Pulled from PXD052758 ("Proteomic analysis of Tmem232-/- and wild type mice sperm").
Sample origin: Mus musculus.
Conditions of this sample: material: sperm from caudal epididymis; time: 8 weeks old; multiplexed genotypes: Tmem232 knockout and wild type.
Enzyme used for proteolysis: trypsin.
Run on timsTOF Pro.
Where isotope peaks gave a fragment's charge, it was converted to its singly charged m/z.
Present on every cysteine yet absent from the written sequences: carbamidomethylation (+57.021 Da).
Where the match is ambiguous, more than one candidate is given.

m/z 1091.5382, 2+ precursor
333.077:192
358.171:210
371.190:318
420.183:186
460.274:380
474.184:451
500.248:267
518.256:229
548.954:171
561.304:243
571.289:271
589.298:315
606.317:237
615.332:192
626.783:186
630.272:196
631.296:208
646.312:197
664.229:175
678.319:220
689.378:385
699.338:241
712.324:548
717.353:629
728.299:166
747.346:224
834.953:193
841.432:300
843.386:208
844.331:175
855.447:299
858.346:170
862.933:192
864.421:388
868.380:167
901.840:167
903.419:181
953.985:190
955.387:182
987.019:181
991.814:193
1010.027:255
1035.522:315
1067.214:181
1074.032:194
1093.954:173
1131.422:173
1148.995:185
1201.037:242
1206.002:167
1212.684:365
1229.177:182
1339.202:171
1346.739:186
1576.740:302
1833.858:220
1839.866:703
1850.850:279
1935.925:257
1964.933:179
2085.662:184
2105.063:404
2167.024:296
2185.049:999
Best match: EVAAFAQFGSDLDAATQQLLS
Certainty: 90%
Precursor error: +1.3 ppm; Share of listed intensity explained: 27%; Backbone bonds with an ion: 8 of 20; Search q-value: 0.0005; Protein: ATP synthase F(1) complex subunit alpha, mitochondrial (Atp5f1a, Q03265); Position in protein: 442-462; Species: Mus musculus; Observed mass: 2181.062 Da; Termini: one end was not made by the enzyme; Residues whose order the peaks leave open: E1-A4, G9-A15, T16-Q17, L19-S21
Ion assignments:
* 717.353 = b_7
* 864.421 = b_8
* 689.378 = y_6
* 460.274 = y_4
* 371.190 = b_4
* 589.298 = b_6
* 1850.850 = b_18
* 571.289 = b_6-H2O
* 500.248 = b_5-H2O
* 1935.925 = y_19-H2O
* 561.304 = a_6
* 699.338 = b_7-H2O
* 518.256 = b_5
* 358.171 = int. TQQ
* 420.183 = int. QFGS